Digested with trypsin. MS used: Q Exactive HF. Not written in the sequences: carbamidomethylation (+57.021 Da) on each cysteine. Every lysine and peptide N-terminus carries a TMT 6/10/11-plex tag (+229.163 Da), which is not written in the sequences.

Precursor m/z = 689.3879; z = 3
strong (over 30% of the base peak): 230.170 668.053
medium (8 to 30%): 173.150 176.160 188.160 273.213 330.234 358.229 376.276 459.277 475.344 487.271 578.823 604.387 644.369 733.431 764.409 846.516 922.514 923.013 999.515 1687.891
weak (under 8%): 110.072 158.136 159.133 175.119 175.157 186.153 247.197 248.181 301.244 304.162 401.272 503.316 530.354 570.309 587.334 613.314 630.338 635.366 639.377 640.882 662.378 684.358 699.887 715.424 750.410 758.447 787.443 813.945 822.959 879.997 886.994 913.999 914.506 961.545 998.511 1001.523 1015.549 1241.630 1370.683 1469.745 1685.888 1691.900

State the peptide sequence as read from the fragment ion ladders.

Taking the precursor at m/z 689.3879 with its charge of 3+, we get a neutral mass of 2065.142 Da.

Start at 19.018 (water plus a proton) and follow the y series from the C-terminus:
y1 376.276: +357.258 = K(+229.16)
y2 475.344: +99.068 = V
y3 604.387: +129.043 = E
y4 733.431: +129.044 = E
y5 846.516: +113.085 = L/I
y6 961.545: +115.029 = D
From: last y ion; to: whole peptide (MH+); difference: 1104.60 = a gap, left open

The b ladder begins at 1.007 (a proton) and is read from the N-terminus:
b1 358.229: +357.222 = Q with the terminal +229.16
b2 487.271: +129.042 = E

Across the two ladders, b 487.271 to the complement of y 961.545: 618.34 = a gap, left open

Putting the steps together: QE[618.34]DLEEVK. This is not a full sequence. Mass does not tell L from I, so L stands for either.

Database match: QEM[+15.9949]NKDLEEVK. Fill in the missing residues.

618.34: M[+15.9949]NK[+229.1629], 618.336 by calculation
Its calculated mass is 2065.133 Da, and the precursor gives 2065.142.

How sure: near certain
Peak assignments: 230.170 -> tag ion, 330.234 -> a1, 358.229 -> b1, 376.276 -> y1, 459.277 -> a2, 475.344 -> y2, 487.271 -> b2, 570.309 -> y10(3+), 587.334 -> int. NKD, 604.387 -> y3, 668.053 -> precursor-CH4SO(3+), 715.424 -> y4-H2O, 733.431 -> y4, 846.516 -> y5, 961.545 -> y6, 1691.900 -> y10-NH3